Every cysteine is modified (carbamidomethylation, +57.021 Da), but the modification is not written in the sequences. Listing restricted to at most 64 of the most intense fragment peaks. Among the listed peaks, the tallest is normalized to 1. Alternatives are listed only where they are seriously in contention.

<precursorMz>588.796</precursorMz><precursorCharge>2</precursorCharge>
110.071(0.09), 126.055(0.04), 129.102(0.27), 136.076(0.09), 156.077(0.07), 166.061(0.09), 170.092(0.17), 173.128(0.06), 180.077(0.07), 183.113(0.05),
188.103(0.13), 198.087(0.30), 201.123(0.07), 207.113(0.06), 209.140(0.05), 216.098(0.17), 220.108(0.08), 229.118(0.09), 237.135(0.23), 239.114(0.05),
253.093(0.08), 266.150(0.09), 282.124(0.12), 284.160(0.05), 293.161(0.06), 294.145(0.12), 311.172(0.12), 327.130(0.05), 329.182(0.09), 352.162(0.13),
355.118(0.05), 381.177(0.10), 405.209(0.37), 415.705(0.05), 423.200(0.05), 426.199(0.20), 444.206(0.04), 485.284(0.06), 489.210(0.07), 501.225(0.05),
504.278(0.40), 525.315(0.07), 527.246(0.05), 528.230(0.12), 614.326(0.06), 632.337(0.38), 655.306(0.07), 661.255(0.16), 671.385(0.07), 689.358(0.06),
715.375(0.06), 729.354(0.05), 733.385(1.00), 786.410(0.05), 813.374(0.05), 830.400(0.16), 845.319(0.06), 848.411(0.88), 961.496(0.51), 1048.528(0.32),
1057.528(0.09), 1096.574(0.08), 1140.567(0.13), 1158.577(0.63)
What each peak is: 733.385 [y6] | 848.411 [y7] | 961.496 [y8] | 504.278 [y4] | 632.337 [y5] | 405.209 [y3] | 1048.528 [y9] | 198.087 [b2-H2O] | 426.199 [b4-H2O] | 216.098 [b2] | 830.400 [y7-H2O] | 188.103 [a2] | 311.172 [b3-H2O] | 528.230 [b5-NH3] | 229.118 [int(LD)] | 1057.528 [b9] | 329.182 [b3] | 201.123 [int(SL)] | 655.306 [b6-H2O] | 715.375 [y6-H2O] | 614.326 [y5-H2O] | 173.128 [int(SL-CO)] | 485.284 [int(TQVR)] | 183.113 [int(SL-H2O)] | 527.246 [b5-H2O] | 415.705 [y7-H2O++] | 444.206 [b4]
Matches: {"QSLDTQVRET": "99%"}
Intensity explained: 61%
Cleavage: one end was not made by the enzyme
Order not fixed by the main ion series: R8-E9

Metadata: The sample was prepared from Caenorhabditis elegans. Recorded for this sample: strain: syp-4::ha(ie29); gfp::cosa-1(meIs8); genotype: HA-tagged SYP-4, GFP-tagged COSA-1; material: meiotic nuclei from germline; time: young adult (48 hours after L1); medium: peptone-enriched nematode growth medium with E. coli OP50; treatment: bait: anti-HA antibody (SYP-4::HA); extract: anti-HA immunoprecipitation, in-gel digestion. Protein digestion was performed with chymotrypsin.